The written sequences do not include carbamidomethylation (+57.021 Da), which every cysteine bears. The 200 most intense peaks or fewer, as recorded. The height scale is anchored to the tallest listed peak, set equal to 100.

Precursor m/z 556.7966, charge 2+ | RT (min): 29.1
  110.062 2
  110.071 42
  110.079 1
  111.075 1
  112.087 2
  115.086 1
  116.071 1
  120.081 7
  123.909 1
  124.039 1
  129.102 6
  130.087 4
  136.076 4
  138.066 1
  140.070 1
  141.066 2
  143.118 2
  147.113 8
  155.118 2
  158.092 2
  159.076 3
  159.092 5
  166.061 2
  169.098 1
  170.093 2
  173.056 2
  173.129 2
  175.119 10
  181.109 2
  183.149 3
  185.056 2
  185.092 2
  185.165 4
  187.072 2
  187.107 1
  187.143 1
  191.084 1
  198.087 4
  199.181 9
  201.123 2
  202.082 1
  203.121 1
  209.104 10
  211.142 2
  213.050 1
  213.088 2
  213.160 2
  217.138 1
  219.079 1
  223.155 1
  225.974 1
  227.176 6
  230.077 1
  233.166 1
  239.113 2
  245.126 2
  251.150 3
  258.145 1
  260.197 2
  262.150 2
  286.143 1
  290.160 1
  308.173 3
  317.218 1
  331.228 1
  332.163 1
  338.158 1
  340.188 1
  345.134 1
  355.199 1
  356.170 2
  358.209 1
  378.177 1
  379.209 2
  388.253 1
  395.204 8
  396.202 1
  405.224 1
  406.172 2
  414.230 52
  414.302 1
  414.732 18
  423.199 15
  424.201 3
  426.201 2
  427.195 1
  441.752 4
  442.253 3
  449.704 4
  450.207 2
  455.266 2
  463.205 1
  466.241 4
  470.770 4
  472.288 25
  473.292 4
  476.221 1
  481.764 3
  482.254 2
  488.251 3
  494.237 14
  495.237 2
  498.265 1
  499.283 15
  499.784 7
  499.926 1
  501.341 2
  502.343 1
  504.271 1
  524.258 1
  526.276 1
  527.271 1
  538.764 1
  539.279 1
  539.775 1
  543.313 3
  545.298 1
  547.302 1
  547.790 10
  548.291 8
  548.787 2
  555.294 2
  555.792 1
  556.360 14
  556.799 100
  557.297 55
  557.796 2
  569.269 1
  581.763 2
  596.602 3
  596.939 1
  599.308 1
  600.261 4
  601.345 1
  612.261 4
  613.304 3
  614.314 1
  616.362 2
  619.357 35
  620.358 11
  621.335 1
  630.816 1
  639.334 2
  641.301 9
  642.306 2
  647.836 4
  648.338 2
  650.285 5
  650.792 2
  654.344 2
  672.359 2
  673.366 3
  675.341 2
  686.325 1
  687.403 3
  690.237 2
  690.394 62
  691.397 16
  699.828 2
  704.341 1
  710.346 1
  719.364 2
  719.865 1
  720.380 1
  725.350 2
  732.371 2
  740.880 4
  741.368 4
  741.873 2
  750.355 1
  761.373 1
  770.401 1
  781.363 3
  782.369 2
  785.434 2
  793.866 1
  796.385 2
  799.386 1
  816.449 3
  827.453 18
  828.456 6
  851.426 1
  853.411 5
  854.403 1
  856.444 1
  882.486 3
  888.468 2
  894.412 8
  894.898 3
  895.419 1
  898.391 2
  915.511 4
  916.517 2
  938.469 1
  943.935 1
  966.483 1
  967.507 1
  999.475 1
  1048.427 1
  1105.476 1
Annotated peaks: immonium H at 110.071 | immonium H isotope at 111.075 | immonium R-NH3 at 112.087 | immonium F at 120.081 | y_1-NH3+ at 158.092 | b_2+ at 173.056 | IS-CO internal at 173.129 | y_1+ at 175.119 | HA-CO internal at 181.109 | PI-CO internal at 183.149 | IS internal at 201.123 | HA internal at 209.104 | PI internal at 211.142 | LH-CO internal at 223.155 | y_2-NH3+ at 245.126 | LH internal at 251.150 | a_3+ at 258.145 | y_2+ at 262.150 | b_3+ at 286.143 | GLH internal at 308.173 | HAF internal at 356.170 | y_3-NH3+ at 358.209 | GLHA internal at 379.209 | a_4+ at 395.204 | y_7-H2O++ at 405.224 | y_7++ at 414.230 | y_7++ isotope at 414.732 | b_4+ at 423.199 | b_4+ isotope at 424.201 | y_4-NH3+ at 455.266 | a_5+ at 466.241 | y_8++ at 470.770 | y_4+ at 472.288 | y_4+ isotope at 473.292 | b_5-H2O+ at 476.221 | b_5+ at 494.237 | b_5+ isotope at 495.237 | y_9++ at 499.283 | y_9++ isotope at 499.784 | prec-H2O++ at 547.790 | prec-H2O++ isotope at 548.291 | prec++ at 556.799 | prec++ isotope at 557.297 | prec++ 2nd isotope at 557.796 | y_5-H2O+ at 601.345 | y_5+ at 619.357 | y_5+ isotope at 620.358 | b_6+ at 641.301 | b_6+ isotope at 642.306 | y_6-NH3+ at 673.366 | y_6+ at 690.394 | y_6+ isotope at 691.397 | y_7+ at 827.453 | y_7+ isotope at 828.456 | b_9+ at 938.469
Ranked matches: {"DGLHAFPISR": "99%"}
Modified residues: none
Explained intensity: 67%
Bonds covered: 8 of 9

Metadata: Sample origin: Scophthalmus maximus. Sample details: material: liver lipid droplets; time: 48 hours post-injection; treatment: PBS injection (control). Cleavage enzyme: trypsin. Instrument and fragmentation method: Q Exactive HF, HCD.